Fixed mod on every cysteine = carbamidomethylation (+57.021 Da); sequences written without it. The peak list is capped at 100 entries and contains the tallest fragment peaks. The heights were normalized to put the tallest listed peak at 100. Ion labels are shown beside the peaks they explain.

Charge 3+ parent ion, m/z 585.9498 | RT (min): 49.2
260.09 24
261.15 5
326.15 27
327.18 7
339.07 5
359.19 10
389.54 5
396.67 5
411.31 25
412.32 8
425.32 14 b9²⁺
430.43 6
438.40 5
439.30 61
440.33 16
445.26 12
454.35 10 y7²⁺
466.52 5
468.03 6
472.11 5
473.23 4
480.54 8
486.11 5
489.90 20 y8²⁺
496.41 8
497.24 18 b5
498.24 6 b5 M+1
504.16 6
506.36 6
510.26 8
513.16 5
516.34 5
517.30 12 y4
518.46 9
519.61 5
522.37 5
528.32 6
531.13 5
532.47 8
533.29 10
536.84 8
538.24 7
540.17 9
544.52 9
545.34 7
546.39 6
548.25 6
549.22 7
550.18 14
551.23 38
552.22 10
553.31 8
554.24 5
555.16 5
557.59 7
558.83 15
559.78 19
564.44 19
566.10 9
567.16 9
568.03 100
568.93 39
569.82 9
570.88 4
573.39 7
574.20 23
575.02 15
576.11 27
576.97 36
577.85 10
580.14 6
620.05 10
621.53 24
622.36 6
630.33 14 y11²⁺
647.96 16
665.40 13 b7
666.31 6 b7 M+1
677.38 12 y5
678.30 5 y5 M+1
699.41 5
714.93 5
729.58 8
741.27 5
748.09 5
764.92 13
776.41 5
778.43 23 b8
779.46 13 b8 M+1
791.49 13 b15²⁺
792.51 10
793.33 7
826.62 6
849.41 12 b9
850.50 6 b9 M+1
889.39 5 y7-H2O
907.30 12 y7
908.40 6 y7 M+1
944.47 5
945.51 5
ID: VPSNVPALADDCDNLR (90%)
Precursor mass error: +1.0 ppm | Matched intensity: 19% | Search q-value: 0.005 | Order not shown by the fragments: V1-V5, P6-A7, D13-L15

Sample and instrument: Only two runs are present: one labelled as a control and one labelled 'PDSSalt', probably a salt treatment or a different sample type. Proteins were proteolysed with trypsin. How were the ions fragmented? By CID. Fragment masses are of low resolution, good to about 0.5 m/z.